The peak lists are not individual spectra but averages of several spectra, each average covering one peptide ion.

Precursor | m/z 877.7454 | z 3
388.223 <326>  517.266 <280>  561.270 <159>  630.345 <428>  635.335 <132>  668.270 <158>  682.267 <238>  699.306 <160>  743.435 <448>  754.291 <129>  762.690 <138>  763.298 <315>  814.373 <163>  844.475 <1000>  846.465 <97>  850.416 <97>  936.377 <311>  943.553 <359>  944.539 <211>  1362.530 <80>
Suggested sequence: DGSALMQHMEDFYYVTLLENVR [fairly high, 90%]
Mods: none; Elemental formula: C116H175N29O37S2; Calculated mass: 2630.2145 Da; Share of listed intensity explained: 73%; Order not shown by the fragments: D1-F12, N20-R22
Fragment ions:
- y3, 388.223
- y4, 517.266
- y5, 630.345
- y10 2+, 635.335
- y6, 743.435
- b13-H2O 2+, 754.291
- b13 2+, 763.298
- y7, 844.475
- b16-NH3 2+, 936.377
- y8, 943.553
- b12, 1362.530

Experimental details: Derived from Zea mays. Ion dissociation was performed by CID.